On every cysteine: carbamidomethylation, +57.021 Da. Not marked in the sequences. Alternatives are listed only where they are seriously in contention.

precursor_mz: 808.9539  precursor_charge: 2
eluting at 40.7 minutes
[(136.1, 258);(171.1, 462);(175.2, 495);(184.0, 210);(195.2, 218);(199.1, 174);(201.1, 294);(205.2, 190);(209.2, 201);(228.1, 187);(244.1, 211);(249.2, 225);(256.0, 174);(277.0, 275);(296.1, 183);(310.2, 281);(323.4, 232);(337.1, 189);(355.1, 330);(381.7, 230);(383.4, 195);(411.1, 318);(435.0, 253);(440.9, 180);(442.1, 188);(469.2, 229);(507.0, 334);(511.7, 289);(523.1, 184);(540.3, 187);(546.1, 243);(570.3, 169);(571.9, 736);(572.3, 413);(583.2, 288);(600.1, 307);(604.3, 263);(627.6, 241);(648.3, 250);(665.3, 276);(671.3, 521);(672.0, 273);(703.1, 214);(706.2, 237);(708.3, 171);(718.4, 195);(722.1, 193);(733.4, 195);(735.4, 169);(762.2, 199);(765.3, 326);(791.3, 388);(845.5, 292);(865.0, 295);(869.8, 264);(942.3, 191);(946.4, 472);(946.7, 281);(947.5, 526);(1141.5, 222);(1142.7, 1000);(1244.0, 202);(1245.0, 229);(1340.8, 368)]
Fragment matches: [(175.2, "y1 +R"), (604.3, "y5"), (845.5, "y7 +KI"), (946.4, "y8 +T"), (1142.7, "y10 +PV"), (1340.8, "y12 +PT"), (277.0, "b2 +YL"), (572.3, "b5 +PTP"), (671.3, "b6 +V"), (722.1, "b13(2+)"), (228.1, "y2-H2O"), (249.2, "a2"), (571.9, "y10(2+) or b10(2+)")]
What it could be:
#1 YLPTPVTKIEQTAR (0.99)
Modifications: none
Formula: C73H121N19O22
Theoretical neutral mass: 1615.8934 Da
Mass error: -0.1 ppm
Share of listed intensity explained: 30%
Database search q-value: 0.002
Measured neutral mass: 1615.893 Da

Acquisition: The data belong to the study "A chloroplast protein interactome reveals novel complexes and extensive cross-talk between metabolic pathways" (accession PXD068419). Sample from Chlamydomonas reinhardtii. Experimental condition: material: cells; genotype: expressing Venus-3xFLAG-tagged chloroplast protein; treatment: anti-FLAG affinity purification; medium: TP medium, air bubbling, 150 umol photons m-2 s-1 light; extract: FLAG pull-down eluate, in-gel tryptic digest. Proteins were cut into peptides with trypsin. Mass spectrometer: Orbitrap Fusion Lumos. Fragments were measured at unit resolution, so match them within 0.5 m/z.